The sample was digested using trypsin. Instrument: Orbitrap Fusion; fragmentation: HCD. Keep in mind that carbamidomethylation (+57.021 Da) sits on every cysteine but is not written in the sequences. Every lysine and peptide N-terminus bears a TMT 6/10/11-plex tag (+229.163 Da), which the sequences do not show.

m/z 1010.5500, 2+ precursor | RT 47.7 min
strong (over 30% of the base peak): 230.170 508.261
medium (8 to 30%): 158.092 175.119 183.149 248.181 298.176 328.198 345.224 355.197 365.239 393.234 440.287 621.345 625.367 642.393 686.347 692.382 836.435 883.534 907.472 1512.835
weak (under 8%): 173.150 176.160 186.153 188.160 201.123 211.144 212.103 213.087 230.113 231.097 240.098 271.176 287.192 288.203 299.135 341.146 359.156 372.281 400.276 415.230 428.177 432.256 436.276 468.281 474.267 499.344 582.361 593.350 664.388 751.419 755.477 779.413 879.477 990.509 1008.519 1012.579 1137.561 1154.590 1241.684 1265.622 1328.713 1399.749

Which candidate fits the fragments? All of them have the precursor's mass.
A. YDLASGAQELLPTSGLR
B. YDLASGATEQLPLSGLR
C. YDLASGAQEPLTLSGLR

Choose B, YDLASGATEQLPLSGLR. Totals of matched b and y ions: 15 for A, 22 for B and 15 for C.

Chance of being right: 99%
Peaks accounted for: {"y1": 175.119, "y2": 288.203, "y3": 345.224, "y4": 432.256, "y6": 642.393, "y7": 755.477, "y8": 883.534, "y9": 1012.579, "y12": 1241.684, "y13": 1328.713, "y14": 1399.749, "y15": 1512.835, "b1": 393.234, "b2": 508.261, "b3": 621.345, "b4": 692.382, "b5": 779.413, "b6": 836.435, "b7": 907.472, "b8": 1008.519, "b9": 1137.561, "b10": 1265.622, "y1-NH3": 158.092, "y2-NH3": 271.176, "y3-NH3": 328.198, "y4-NH3": 415.230, "y6-NH3": 625.367, "b8-H2O": 990.509, "a1": 365.239, "a3": 593.350, "a4": 664.388, "a5": 751.419, "a7": 879.477, "int(LP-CO)": 183.149, "int(LS)": 201.123, "int(LP)": 211.144, "int(GAT-H2O)": 212.103, "int(TE-H2O)": 213.087, "int(GAT)": 230.113, "int(TE)": 231.097, "int(PLS)": 298.176, "int(TEQ-H2O)": 341.146, "int(PLSG)": 355.197, "int(TEQ)": 359.156, "int(PLSGL)": 468.281, "whole tag": 230.170}